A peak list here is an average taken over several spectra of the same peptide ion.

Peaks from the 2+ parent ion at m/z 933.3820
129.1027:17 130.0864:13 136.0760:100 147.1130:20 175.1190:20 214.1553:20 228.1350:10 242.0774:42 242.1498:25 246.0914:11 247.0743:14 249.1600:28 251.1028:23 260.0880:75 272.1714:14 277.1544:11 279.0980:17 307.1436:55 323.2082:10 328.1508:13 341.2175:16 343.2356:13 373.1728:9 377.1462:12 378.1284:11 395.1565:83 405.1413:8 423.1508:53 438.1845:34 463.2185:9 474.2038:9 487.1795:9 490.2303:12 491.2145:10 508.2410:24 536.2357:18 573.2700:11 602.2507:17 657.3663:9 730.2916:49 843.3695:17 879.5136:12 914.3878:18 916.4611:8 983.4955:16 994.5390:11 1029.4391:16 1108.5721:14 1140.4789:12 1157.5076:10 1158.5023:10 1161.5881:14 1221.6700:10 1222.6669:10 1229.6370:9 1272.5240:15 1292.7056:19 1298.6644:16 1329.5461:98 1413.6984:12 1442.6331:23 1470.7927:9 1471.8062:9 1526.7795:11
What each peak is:
147.1130: y1 +K
307.1436: y2 +C[Carbamidomethyl]
438.1845: y3 +M
730.2916: y5 +EY
843.3695: y6 +I
1029.4391: y8 +DA
260.0880: b3 +GSD
423.1508: b4 +Y
536.2357: b5 +I
129.1027: y1-H2O
130.0864: y1-NH3
1140.4789: y9-H2O
242.0774: b3-H2O
405.1413: b4-H2O
395.1565: a4
508.2410: a5
136.0760: Y immonium
Hits:
1. GSDYIGDQ[Deamidated]DAIEYMC[Carbamidomethyl]K [0.99]
Mods: deamidation on Q8 and carbamidomethylation on C15; Monoisotopic mass: 1864.7495 Da; Intensity explained: 47%; From protein: Succinate dehydrogenase flavoprotein subunit (sdhA, P0AC41); Residues: 75-90; Taxon: Escherichia coli; Residues the ladder does not order: G1-D3, G6-Q8, D9-A10, E12-Y13

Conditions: The sample was obtained from Escherichia coli. Fragmentation method: HCD.